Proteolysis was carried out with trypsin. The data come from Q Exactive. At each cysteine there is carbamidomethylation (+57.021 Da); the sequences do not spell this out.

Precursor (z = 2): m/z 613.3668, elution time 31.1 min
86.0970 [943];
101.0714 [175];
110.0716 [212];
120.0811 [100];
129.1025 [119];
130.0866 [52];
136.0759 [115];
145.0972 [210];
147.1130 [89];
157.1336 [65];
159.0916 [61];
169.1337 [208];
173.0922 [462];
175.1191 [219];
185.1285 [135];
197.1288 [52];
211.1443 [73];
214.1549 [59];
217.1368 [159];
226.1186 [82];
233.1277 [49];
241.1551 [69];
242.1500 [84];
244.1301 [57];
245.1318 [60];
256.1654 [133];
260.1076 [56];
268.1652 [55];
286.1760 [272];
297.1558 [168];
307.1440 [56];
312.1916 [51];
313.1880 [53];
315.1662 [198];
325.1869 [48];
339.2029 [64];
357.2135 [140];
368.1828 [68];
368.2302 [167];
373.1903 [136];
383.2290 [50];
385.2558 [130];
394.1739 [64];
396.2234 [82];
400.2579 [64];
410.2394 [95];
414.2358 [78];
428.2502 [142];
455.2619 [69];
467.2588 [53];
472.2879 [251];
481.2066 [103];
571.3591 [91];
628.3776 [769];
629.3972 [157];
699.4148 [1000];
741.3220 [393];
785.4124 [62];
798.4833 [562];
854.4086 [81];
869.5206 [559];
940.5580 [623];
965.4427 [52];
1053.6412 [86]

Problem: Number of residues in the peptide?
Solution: Length: 13 residues.

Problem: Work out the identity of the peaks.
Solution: y1 +R = 175.1191; y3 +PL = 385.2558; y4 +S = 472.2879; y5 +V = 571.3591; y6 +G = 628.3776; y7 +A = 699.4148; y8 +V = 798.4833; y9 +A = 869.5206; y10 +A = 940.5580; y11 +I = 1053.6412; b2 +TA = 173.0922; b3 +I = 286.1760; b4 +A = 357.2135; b5 +A = 428.2502; y3-NH3 = 368.2302; y4-NH3 = 455.2619; b3-H2O = 268.1652; b4-H2O = 339.2029; b5-H2O = 410.2394; a2 = 145.0972; a5 = 400.2579; internal-AI-CO = 157.1336; internal-AI = 185.1285; internal-PL = 211.1443; internal-GVS-H2O = 226.1186; internal-AAV = 242.1500; internal-GVS = 244.1301; internal-AIA = 256.1654; internal-AAVA = 313.1880; internal-AGVS = 315.1662; Imm-L/I = 86.0970

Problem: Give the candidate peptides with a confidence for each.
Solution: {"TAIAAVAGVSPLR": "99%"}

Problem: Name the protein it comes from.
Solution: Uncharacterized protein (M513_06914, A0A085NLL1), residues 494 to 506.

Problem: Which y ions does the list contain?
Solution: y1, y3, y4, y5, y6, y7, y8, y9, y10 and y11.

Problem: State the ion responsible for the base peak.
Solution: m/z 699.4148 is due to y7, that is, the last 7 residues (AGVSPLR), charge 1+.

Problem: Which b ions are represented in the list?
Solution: b2, b3, b4 and b5.